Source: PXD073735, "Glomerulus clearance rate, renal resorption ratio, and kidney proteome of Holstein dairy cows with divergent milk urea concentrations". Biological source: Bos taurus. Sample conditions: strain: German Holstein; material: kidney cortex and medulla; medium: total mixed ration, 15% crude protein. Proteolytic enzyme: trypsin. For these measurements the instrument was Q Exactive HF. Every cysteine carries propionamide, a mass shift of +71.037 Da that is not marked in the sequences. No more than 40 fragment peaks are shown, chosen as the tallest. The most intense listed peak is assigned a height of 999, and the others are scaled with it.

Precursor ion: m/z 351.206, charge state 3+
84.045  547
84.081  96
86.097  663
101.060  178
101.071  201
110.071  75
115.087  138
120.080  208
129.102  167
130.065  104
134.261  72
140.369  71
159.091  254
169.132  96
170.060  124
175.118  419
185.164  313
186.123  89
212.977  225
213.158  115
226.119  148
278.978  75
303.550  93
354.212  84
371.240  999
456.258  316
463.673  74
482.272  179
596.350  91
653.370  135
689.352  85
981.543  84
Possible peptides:
1) VLWGPQPVR - 0.99
Molecular formula: C50H78N14O11
Monoisotopic mass: 1050.5974 Da
Intensity explained: 70%
Bond coverage: 5 of 8
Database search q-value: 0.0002
Protein's organism: Bos taurus
Precursor neutral mass: 1050.596 Da
What each peak is:
84.045,imm Q-NH3
86.097,imm L/I
101.071,imm Q
159.091,imm W
175.118,y1+
185.164,a2+
186.123,y3++
213.158,b2+
226.119,int PQ
354.212,y3-NH3+
371.240,y3+
456.258,b4+
482.272,y4-NH3+
596.350,y5+
653.370,y6+